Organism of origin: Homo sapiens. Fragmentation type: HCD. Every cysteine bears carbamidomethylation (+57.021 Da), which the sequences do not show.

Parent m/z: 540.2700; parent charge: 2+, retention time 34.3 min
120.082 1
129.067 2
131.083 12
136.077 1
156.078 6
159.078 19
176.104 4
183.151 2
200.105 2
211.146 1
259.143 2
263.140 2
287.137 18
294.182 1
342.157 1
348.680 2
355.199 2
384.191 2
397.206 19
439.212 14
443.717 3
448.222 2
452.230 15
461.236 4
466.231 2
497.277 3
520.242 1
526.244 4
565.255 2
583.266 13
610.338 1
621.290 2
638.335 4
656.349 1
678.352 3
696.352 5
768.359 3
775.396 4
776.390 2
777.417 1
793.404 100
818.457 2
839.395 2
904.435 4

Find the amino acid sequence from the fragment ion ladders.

The precursor at m/z 540.2700, charge 2+, has a neutral mass of 1078.525 Da.

y ladder, read from the C-terminal end, beginning with water plus a proton (19.018):
y1 156.078: +137.060 = H
y2 342.157: +186.079 = W
y3 439.212: +97.055 = P
y4 526.244: +87.032 = S
y5 583.266: +57.022 = G
y6 696.352: +113.086 = L/I
y7 793.404: +97.052 = P
Whole peptide (MH+) minus the last y ion: 286.13 = unidentified residues

Beginning at a proton (1.007), read the b ions from the N-terminus:
b2 159.078: +158.071 = a gap, perhaps A + S, or G + T
b3 287.137: +128.059 = Q
b4 384.191: +97.054 = P
b5 497.277: +113.086 = L/I

What the steps support is {158.071}QPLGSPWH; they leave the rest open. I and L are not distinguished.

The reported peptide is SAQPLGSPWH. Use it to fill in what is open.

158.071: SA, 158.069 by calculation
Whole peptide: calculated 1078.520 Da, measured 1078.525.

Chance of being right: 0.99
Matched peaks: a2 (131.083) | y1 (156.078) | b2 (159.078) | int(PL-CO) (183.151) | int(AQ) (200.105) | int(PL) (211.146) | a3 (259.143) | b3 (287.137) | y2 (342.157) | y6 2+ (348.680) | int(PLGS) (355.199) | b4 (384.191) | y7 2+ (397.206) | y3 (439.212) | y8-H2O 2+ (452.230) | y8 2+ (461.236) | b5 (497.277) | y4 (526.244) | y5-H2O (565.255) | y5 (583.266) | int(PLGSPW) (638.335) | y6 (696.352) | y7-H2O (775.396) | y7 (793.404) | y8-NH3 (904.435)